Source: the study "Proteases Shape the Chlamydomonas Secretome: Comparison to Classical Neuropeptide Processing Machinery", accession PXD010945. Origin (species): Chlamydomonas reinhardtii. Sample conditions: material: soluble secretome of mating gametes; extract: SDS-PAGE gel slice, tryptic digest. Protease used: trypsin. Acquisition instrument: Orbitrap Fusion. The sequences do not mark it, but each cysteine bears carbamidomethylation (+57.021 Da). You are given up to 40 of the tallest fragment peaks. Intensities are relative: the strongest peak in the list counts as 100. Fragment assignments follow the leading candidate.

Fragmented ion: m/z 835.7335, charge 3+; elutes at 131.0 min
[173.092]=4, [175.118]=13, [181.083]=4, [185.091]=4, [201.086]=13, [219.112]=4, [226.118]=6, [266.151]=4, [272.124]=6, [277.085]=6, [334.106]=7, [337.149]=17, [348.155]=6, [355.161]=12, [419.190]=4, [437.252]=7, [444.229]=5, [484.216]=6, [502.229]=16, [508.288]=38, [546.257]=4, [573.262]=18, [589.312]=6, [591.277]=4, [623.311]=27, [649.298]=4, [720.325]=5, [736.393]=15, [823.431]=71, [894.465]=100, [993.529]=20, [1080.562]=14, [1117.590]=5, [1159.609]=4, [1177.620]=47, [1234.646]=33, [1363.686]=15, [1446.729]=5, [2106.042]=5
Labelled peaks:
ion	m/z
y1	175.118
y3	437.252
y4	508.288
y5	623.311
y6	736.393
y7	823.431
y8	894.465
y9	993.529
y10	1080.562
y11	1177.620
y11^2	589.312
y12	1234.646
y13	1363.686
b2	201.086
b3	272.124
b6	591.277
y11-H2O	1159.609
y14-CH4SO	1446.729
b4-H2O	355.161
b5-H2O	502.229
b6-H2O	573.262
b7-H2O	720.325
a2	173.092
PS internal	185.091
FA internal	219.112
M[Oxidation]E internal	277.085
M[Oxidation]EG internal	334.106
SIM[Oxidation] internal	348.155
Top candidate: EAATFAFGSIM[Oxidation]EGPSVASLDAYVR (prob. 0.99)
Mods: oxidation on M11 | Monoisotopic mass: 2504.1893 Da | Mass error: -4.3 ppm | Intensity explained: 89% | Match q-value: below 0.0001 | Observed mass: 2504.179 Da | Residues the ladder does not order: E1-A2, T4-A6, F7-M11, Y22-V23